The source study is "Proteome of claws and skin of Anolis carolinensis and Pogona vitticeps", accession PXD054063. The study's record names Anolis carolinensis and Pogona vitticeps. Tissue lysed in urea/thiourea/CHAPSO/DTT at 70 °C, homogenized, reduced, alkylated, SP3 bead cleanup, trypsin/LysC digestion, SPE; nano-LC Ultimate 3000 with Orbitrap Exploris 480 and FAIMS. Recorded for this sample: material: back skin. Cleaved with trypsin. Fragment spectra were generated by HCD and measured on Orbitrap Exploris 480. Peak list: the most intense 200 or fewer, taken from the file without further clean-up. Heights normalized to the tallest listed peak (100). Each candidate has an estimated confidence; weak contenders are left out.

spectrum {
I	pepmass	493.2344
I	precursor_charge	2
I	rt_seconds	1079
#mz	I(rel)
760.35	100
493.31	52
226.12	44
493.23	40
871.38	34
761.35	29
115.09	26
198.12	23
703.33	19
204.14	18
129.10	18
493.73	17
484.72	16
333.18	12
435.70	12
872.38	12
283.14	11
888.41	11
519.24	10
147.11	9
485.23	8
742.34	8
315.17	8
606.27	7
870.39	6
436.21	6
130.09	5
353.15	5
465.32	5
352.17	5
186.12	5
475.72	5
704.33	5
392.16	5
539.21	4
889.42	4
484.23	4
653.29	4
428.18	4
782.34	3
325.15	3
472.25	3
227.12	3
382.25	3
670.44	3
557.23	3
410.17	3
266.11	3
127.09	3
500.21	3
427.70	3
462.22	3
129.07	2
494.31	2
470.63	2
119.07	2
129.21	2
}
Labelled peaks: 147.11 y1, 204.14 y2, 333.18 y3, 462.22 y4, 519.24 y5, 606.27 y6, 703.33 y7, 352.17 y7^2+, 760.35 y8, 888.41 y9, 226.12 b2, 283.14 b3, 653.29 b7, 782.34 b8, 129.10 y1-H2O, 130.09 y1-NH3, 186.12 y2-H2O, 315.17 y3-H2O, 742.34 y8-H2O, 870.39 y9-H2O, 871.38 y9-NH3, 435.70 y9-H2O^2+, 266.11 b3-NH3, 198.12 a2, 484.23 parent-H2O^2+, 484.72 parent-NH3^2+, 493.23 parent^2+, 557.23 int PSGEEG, 227.12 b2 13C, 436.21 y9-H2O^2+ 13C, 485.23 parent-NH3^2+ 13C, 704.33 y7 13C, 761.35 y8 13C, 889.42 y9 13C
Rank 1: PQGPSGEEGK
Certainty: very strong
PTMs: none | Molecular formula: C40H64N12O17 | Monoisotopic mass: 984.4512 Da | Precursor mass error: +3.0 ppm | Matched intensity: 75% | Bonds covered: 9 of 9 | Protein match: Collagen alpha-2(I) chain (COL1A2, A0ABM5GML4) | Protein positions: 352-361 | Measured neutral mass: 984.454 Da